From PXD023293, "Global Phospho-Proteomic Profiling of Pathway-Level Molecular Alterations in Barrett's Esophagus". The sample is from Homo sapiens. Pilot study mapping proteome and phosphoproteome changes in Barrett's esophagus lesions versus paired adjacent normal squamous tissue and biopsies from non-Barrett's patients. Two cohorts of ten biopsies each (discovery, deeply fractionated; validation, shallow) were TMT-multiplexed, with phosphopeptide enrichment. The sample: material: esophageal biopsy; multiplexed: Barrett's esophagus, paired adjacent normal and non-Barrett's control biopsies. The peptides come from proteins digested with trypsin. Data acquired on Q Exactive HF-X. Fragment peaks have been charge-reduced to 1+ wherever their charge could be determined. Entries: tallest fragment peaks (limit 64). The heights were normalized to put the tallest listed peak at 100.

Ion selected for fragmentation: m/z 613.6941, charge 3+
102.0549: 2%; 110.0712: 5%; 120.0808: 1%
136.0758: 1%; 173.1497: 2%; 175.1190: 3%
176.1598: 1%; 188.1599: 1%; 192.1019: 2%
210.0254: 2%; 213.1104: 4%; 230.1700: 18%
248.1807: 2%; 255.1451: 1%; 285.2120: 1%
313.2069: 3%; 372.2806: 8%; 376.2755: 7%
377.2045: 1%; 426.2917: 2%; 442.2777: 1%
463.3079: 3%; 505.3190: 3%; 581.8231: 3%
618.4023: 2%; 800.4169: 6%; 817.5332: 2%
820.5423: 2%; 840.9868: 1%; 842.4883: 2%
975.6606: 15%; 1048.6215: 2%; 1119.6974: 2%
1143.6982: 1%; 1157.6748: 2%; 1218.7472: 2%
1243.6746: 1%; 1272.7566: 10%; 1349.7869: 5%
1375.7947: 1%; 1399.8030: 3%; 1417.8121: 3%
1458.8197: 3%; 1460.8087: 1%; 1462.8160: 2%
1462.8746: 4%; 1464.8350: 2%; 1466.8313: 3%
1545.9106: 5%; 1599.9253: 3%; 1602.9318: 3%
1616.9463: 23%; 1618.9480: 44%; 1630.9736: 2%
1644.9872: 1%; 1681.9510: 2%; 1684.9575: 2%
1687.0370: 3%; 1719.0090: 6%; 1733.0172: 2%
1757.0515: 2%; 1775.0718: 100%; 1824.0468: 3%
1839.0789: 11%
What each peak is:
376.2755  y1 +K(+229.16)
505.3190  y2 +E
618.4023  y3 +L
975.6606  y4 +K(+229.16)
1218.7472  y6 +QD
1349.7869  y7 +M
1462.8746  y8 +I
377.2045  b1 +(+229.16)-M(+15.99)
426.2917  b2-CH4SO
800.4169  b5-CH4SO
1157.6748  b6-CH4SO
1399.8030  b8-CH4SO
1839.0789  prec
102.0549  imm(E)
230.1700  cleaved tag
First choice: (+229.16)-M(+15.99)IMQDK(+229.16)LEK(+229.16) [0.90]
Modifications: a TMT 6/10/11-plex tag on the N-terminus, oxidation on M1, a TMT 6/10/11-plex tag on K6 and a TMT 6/10/11-plex tag on K9 | Formula: C72[13C]12H146N15[15N]3O22S2 | Precursor error: -0.5 ppm | Backbone bonds with an ion: 7 of 8 | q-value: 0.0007 | Precursor neutral mass: 1838.060 Da | Residues the ladder does not order: Q4-D5